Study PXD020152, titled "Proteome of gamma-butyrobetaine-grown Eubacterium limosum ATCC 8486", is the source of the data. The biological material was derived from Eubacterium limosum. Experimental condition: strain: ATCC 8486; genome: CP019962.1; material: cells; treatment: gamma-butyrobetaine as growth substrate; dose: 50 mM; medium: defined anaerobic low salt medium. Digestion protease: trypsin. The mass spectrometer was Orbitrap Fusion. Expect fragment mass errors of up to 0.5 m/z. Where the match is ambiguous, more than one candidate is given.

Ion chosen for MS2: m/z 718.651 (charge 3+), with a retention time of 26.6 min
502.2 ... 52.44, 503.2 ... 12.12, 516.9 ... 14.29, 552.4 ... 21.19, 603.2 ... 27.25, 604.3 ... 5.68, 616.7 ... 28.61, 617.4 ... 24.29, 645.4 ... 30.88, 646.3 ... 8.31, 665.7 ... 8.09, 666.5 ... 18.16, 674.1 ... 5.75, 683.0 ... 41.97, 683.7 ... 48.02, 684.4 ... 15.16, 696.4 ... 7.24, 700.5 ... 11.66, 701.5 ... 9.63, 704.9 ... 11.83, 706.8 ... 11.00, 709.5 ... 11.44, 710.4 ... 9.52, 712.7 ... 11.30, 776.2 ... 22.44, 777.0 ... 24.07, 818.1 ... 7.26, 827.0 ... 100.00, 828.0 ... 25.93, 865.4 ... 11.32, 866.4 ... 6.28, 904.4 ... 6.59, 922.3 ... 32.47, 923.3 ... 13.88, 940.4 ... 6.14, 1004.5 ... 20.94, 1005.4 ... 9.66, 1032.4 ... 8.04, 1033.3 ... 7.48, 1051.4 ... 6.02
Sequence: M[Oxidation]YLHAEAAEAEGFDTPEEK (prob. 90%)
Modified residues: oxidation on M1; Formula: C93H136N22O35S; Intensity explained: 56%; Bonds covered: 7 of 18; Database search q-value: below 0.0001
Peak labels: b15++ = 827.0, y4 = 502.2, y8 = 922.3, b12++ = 645.4, b11++ = 616.7, y5 = 603.2, b14++ = 776.2, b10++ = 552.4, b9++ = 516.9, y8 isotope = 923.3, y4 isotope = 503.2, y7 = 865.4, prec-H2O+++ = 712.7, b9 = 1032.4, b15-H2O++ = 818.1, y8-H2O = 904.4, y7 isotope = 866.4, b17++ = 940.4, y9 = 1051.4, y5 isotope = 604.3